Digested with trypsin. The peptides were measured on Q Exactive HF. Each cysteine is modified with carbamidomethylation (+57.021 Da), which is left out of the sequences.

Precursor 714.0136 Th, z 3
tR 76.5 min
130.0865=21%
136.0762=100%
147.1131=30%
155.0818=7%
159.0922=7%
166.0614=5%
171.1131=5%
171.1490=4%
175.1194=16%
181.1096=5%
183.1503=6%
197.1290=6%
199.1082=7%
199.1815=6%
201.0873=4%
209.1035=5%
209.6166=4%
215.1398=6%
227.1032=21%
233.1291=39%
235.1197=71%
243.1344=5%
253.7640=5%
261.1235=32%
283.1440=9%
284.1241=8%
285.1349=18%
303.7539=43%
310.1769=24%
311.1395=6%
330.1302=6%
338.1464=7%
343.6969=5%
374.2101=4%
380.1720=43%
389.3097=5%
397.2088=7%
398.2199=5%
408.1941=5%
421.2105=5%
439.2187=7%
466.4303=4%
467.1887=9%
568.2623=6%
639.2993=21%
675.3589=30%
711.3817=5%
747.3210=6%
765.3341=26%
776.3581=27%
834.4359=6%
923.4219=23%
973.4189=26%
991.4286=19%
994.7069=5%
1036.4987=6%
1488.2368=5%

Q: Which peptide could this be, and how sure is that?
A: HPYFYGPELLFHAEEYK
Confidence: confident
Could also be: none found

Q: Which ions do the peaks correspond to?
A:
y1-NH3+: 130.0865
imm. Y: 136.0762
y1+: 147.1131
int GP: 155.0818
int HA-CO: 181.1096
int PE-CO: 199.1082
int AE: 201.0873
int HA: 209.1035
int EL-CO: 215.1398
int PE: 227.1032
int PY-CO: 233.1291
b2+: 235.1197
int EL: 243.1344
int PY: 261.1235
int YF-CO: 283.1440
int GPE: 284.1241
int FH: 285.1349
y2+: 310.1769
int YF: 311.1395
int AEE: 330.1302
int HAE: 338.1464
b3-H2O+: 380.1720
int GPEL: 397.2088
int LFH: 398.2199
int PYF: 408.1941
y3-H2O+: 421.2105
y3+: 439.2187
int HAEE: 467.1887
y4+: 568.2623
y5+: 639.2993
b6-H2O+: 747.3210
b6+: 765.3341
y6+: 776.3581
y7+: 923.4219
b8-H2O+: 973.4189
b8+: 991.4286

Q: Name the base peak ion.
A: mz=136.0762; ion=imm. Y; description=the immonium ion of tyrosine

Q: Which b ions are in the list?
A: b2, b6 and b8.